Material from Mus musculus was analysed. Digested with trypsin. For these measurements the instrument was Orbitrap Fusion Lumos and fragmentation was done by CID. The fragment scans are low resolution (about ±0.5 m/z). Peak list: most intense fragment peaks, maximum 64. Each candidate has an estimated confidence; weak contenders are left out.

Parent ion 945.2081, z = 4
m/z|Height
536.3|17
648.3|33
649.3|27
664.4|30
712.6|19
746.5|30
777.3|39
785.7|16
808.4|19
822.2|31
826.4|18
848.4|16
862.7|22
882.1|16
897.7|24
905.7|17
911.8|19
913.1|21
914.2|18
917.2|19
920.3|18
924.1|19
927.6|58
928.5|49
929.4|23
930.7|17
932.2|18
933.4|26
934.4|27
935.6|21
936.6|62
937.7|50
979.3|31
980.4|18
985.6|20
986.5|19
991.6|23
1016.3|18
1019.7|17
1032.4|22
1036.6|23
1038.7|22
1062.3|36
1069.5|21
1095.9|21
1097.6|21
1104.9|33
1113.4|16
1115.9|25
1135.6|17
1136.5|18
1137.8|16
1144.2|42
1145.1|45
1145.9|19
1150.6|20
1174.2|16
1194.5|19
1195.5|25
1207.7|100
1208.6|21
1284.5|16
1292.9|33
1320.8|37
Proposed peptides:
  GQYYGGSLPNVNQIGSSSVDLAFQTPFQSSGLDTSR (probable, 90%)
Modified residues: none
Elemental formula: C164H249N45O58
Precursor mass error: +3.0 ppm
Matched intensity: 19%
Bond coverage: 9 of 35
From protein: CREB-regulated transcription coactivator 1 (Crtc1, Q68ED7)
Position in protein: 58-93
Protein's organism: Mus musculus
Peak labels: y_6 648.3, y_8 822.2, y_10 1097.6, y_11 1194.5, y_22²⁺ 1144.2, b_8 826.4, b_11 1136.5, b_18²⁺ 905.7, b_22²⁺ 1104.9, b_25²⁺ 1292.9, y_9-NH3 933.4, b_8-H2O 808.4